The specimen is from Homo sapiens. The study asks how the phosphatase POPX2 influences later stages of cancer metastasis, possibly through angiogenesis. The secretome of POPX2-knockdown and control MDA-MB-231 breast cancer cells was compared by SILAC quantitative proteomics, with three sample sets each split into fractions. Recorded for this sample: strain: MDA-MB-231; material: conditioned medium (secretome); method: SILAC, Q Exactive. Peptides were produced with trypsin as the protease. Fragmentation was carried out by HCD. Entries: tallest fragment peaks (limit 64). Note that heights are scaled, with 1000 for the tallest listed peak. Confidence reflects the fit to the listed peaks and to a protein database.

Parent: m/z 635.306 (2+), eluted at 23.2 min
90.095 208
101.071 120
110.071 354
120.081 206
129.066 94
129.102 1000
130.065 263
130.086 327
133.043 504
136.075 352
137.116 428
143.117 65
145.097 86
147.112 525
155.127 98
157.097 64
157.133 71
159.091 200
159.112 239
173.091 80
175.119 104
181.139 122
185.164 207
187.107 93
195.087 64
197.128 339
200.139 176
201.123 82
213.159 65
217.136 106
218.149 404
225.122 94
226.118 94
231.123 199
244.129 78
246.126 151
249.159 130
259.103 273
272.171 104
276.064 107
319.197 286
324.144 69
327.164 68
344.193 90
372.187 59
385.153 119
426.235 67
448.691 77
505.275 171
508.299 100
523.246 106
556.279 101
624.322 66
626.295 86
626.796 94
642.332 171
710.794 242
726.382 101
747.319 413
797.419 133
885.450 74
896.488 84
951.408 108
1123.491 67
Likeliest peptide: [-17.0265]-QIC[+57.0215]DKHWTAK
Match probability: 0.99
Modified residues: cyclisation to pyroglutamate on the N-terminus and carbamidomethylation on C3; Formula: C56H84N16O16S; Monoisotopic mass: 1268.5972 Da; Matched intensity: 52%; Organism: Homo sapiens
Peak identities: 147.112 (y1), 218.149 (y2), 319.197 (y3), 505.275 (y4), 642.332 (y5), 885.450 (y7), 523.246 (y8(2+)), 225.122 (b2), 385.153 (b3), 951.408 (b7), 1123.491 (b9), 129.102 (y1-18), 130.086 (y1-17), 200.139 (y2-18), 201.123 (y2-17), 624.322 (y5-18), 747.319 (b6-18), 197.128 (a2), 626.295 (precursor-18(2+)), 626.796 (precursor-17(2+)), 101.071 (Q immonium), 110.071 (H immonium), 133.043 (C(cam) immonium), 159.091 (W immonium)